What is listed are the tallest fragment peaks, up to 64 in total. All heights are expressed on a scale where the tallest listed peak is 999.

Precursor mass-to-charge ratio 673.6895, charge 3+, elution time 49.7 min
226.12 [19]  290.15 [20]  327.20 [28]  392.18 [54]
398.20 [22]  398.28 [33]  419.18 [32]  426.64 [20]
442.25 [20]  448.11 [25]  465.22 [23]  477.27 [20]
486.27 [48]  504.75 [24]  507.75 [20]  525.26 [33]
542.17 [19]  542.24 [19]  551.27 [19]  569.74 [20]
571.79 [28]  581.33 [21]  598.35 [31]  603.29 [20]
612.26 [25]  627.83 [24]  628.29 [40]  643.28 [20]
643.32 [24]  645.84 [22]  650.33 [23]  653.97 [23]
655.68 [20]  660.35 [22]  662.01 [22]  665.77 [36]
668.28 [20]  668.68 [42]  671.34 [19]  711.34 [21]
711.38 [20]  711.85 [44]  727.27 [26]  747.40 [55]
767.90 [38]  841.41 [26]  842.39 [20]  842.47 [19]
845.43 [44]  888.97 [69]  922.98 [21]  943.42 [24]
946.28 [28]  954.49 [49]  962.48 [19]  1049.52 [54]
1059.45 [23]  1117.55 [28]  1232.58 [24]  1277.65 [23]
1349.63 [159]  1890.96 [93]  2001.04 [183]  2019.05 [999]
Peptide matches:
1. KNIELMLQSTNSLKEDR | 99%
Precursor error: +0.0 ppm
Cleavages seen: 12 of 16
From protein: Hypothetical lipoprotein (Fjoh_1436, A5FJZ6)
Precursor neutral mass: 2018.047 Da
Marked peaks: b2-17 = 226.12 | y2 = 290.15 | y3 = 419.18 | internal-LMLQ = 486.27 | y9(2+) = 525.26 | b5-17 = 581.33 | b5 = 598.35 | b11-18(2+) = 627.83 | y11(2+) = 645.84 | b12-18(2+) = 671.34 | y12(2+) = 711.34 | b6-18 = 711.38 | y6 = 747.40 | y13(2+) = 767.90 | b7 = 842.47 | y15(2+) = 888.97 | b16(2+) = 922.98 | y8 = 962.48 | y9 = 1049.52 | y16 = 1890.96 | prec = 2019.05

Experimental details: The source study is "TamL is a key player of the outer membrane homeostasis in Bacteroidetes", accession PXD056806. The biological material was derived from Flavobacterium johnsoniae. Recorded for this sample: medium: CYE medium. Protease: trypsin. Acquisition was done on timsTOF Pro.